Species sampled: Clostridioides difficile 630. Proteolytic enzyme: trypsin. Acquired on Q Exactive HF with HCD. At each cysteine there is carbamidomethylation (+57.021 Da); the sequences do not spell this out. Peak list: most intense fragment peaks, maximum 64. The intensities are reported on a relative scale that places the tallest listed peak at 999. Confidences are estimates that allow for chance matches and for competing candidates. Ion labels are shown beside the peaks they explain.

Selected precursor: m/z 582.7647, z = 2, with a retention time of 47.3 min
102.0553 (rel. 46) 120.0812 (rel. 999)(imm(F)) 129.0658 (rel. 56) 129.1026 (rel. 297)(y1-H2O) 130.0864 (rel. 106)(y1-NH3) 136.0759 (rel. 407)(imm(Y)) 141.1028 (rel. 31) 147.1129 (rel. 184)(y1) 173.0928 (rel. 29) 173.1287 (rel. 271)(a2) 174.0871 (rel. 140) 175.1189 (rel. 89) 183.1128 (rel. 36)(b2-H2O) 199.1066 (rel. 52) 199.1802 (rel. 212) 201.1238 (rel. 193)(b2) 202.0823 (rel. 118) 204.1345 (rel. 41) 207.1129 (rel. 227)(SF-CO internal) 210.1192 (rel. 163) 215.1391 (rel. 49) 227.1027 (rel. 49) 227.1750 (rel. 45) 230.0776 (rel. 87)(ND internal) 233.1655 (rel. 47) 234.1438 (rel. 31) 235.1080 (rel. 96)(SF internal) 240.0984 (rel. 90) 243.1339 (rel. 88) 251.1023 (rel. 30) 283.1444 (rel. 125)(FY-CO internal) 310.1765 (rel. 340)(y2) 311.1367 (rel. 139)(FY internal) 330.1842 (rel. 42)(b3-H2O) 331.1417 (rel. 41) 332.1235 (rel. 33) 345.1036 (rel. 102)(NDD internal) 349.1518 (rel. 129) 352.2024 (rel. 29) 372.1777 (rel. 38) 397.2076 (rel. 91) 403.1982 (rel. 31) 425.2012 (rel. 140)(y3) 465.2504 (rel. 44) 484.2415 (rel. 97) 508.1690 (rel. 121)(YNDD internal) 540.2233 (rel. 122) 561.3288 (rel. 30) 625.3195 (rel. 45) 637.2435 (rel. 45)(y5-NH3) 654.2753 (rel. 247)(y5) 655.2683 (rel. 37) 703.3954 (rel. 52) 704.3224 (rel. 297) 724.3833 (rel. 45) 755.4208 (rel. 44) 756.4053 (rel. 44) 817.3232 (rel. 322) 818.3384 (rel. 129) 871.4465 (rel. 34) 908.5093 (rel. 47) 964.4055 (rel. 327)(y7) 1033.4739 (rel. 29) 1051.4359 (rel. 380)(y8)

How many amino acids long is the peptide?
9 amino acid residues.

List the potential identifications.
1. ISFYNDDYK	0.99
Probable co-eluting peptide: NSFIGYSYSK, charge 2, m/z 583.28; its peaks: b2 202.0823, y2 234.1438, b3 349.1518, y3 397.2076, y4 484.2415, y6 704.3224